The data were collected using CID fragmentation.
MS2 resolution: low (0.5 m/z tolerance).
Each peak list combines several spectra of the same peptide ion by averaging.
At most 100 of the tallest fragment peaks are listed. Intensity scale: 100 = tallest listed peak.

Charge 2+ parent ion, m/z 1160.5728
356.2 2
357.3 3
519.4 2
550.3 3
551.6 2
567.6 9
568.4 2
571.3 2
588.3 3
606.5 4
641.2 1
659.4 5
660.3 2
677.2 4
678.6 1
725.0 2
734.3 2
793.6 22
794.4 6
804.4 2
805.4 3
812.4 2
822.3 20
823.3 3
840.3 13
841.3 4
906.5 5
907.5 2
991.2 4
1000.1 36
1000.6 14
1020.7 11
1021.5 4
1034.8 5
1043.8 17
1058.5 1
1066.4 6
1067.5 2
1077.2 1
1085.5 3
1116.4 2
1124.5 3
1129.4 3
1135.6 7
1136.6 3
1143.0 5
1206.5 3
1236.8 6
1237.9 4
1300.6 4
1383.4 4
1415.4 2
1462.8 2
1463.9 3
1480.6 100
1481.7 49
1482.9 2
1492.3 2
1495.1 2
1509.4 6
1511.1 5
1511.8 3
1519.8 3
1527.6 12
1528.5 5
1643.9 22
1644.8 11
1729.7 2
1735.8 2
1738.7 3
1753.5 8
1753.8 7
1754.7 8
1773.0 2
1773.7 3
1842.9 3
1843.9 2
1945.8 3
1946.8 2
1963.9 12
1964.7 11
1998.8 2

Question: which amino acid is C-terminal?
Lysine, written K.

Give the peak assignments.
y3	357.3
y5	567.6
y7	793.6
y8	906.5
y9	1020.7
y10	1135.6
y11	1236.8
y13	1480.6
y14	1643.9
y15	1773.0
y17²⁺	1000.1
y18²⁺	1043.8
b6	677.2
b7	840.3
b11	1300.6
b13	1527.6
b15	1753.5
b17	1963.9
y5-NH3	550.3
y13-H2O	1462.8
y13-NH3	1463.9
b6-H2O	659.4
b7-H2O	822.3
b9-H2O	1066.4
b15-H2O	1735.8
b17-H2O	1945.8
a7	812.4
y5 M+1	568.4
b6-H2O M+1	660.3
y7 M+1	794.4
b7-H2O M+1	823.3
b7 M+1	841.3
y8 M+1	907.5
b9-H2O M+1	1067.5
y10 M+1	1136.6
y11 M+1	1237.9
y13 M+1	1481.7
b13 M+1	1528.5
y14 M+1	1644.8

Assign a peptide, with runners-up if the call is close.
YASPEEYPFTDNLPEPILPK (confidence 99%)

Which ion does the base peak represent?
That peak, m/z 1480.6, is y13: the last 13 residues (PFTDNLPEPILPK), charge 1+.